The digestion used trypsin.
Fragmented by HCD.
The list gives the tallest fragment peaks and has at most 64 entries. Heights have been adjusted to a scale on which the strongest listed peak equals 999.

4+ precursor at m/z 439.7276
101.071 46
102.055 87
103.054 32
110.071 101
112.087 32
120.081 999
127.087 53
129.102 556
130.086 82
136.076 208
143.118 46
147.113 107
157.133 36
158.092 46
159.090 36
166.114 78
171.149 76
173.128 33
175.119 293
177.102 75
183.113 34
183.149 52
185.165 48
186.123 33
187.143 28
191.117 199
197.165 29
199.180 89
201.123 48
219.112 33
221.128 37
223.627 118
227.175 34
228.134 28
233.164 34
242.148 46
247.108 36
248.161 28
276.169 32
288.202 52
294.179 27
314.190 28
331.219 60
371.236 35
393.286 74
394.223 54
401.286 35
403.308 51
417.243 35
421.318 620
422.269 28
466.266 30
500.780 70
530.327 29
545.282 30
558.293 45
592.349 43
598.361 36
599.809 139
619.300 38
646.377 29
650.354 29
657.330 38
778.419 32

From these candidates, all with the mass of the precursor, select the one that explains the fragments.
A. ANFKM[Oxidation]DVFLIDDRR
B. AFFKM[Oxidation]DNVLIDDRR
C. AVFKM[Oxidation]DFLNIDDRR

The peptide is AFFKM[Oxidation]DNVLIDDRR (B).

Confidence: secure, 99%
Annotation:
- 112.087: immonium R-17
- 120.081: immonium F
- 158.092: y1-17
- 166.114: y2^2
- 175.119: y1
- 191.117: a2
- 219.112: b2
- 223.627: y3^2
- 314.190: y2-17
- 331.219: y2
- 394.223: y6^2
- 500.780: y8^2
- 558.293: y9^2
- 657.330: y5-17